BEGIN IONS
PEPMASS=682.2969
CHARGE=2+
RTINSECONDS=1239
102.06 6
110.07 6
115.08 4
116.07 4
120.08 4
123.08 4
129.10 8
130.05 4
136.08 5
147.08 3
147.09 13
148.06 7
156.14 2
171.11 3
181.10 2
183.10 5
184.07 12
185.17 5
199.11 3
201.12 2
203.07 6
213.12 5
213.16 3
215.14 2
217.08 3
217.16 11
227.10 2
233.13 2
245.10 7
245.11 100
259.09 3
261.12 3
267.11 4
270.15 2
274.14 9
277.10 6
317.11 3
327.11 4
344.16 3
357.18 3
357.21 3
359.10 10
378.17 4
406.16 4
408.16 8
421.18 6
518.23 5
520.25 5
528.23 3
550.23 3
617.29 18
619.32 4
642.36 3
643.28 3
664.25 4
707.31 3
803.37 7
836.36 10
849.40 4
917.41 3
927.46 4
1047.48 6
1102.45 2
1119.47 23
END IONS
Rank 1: SDNPGVHEPGEPE
Estimated confidence: 0.99
Other candidates: nothing close
Calculated mass: 1362.5688 Da; Mass error: +7.7 ppm; Matched intensity: 44%; Cleavages seen: 6 of 12; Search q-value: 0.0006
Labelled peaks:
* 148.06 = y1
* 245.11 = y2
* 528.23 = y5
* 1047.48 = y10
* 203.07 = b2
* 317.11 = b3
* 707.31 = b7
* 836.36 = b8
* 1119.47 = b11
* 130.05 = y1-H2O
* 227.10 = y2-H2O
* 1102.45 = b11-NH3
* 267.11 = internal HE
* 520.25 = internal PGVHE
* 102.06 = imm E
* 110.07 = imm H

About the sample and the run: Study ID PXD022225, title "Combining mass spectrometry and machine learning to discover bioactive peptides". Origin (species): Mus musculus. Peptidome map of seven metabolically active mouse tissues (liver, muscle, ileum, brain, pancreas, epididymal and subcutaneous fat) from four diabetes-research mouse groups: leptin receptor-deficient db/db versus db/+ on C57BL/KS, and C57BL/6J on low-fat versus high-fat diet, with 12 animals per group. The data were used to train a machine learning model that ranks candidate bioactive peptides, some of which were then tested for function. Sample conditions: material: brain; strain: C57BL/KS; genotype: Lepr db/+; health: lean control; time: age 15 weeks. These peptides were analyzed without prior protease digestion. Fragmentation by HCD.